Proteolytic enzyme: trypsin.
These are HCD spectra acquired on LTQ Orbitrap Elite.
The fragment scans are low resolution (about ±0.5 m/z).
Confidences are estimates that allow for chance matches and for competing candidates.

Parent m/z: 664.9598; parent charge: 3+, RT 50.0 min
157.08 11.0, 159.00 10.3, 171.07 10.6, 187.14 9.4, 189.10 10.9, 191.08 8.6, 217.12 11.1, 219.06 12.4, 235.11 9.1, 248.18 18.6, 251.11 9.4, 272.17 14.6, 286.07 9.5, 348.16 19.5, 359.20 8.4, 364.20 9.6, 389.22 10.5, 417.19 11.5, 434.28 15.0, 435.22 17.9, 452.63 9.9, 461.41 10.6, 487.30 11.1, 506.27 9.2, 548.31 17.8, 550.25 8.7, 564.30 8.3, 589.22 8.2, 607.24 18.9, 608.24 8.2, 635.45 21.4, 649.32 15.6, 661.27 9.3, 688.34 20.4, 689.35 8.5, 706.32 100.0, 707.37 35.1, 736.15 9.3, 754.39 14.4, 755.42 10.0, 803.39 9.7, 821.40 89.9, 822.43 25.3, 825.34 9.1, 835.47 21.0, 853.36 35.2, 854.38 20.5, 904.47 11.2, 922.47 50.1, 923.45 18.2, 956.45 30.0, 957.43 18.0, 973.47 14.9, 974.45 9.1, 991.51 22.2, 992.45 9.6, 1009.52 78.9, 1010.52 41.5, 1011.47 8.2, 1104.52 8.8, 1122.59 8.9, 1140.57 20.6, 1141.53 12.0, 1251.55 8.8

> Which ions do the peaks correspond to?
248.18,y2
434.28,y3
548.31,y4
649.32,y5
821.40,y7
922.47,y8
1009.52,y9
1140.57,y10
157.08,b2
272.17,b3
359.20,b4
506.27,b5
853.36,b8
417.19,y3-17
803.39,y7-18
904.47,y8-18
991.51,y9-18
835.47,b8-18
688.34,b7-18 or y6-18
706.32,b7 or y6
159.00,Imm-W
822.43,y7+i
854.38,b8+i
923.45,y8+i
992.45,y9-18+i
1010.52,y9+i
1141.53,y10+i

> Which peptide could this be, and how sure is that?
VGDSFEAFMSTDGTNWTK (0.99)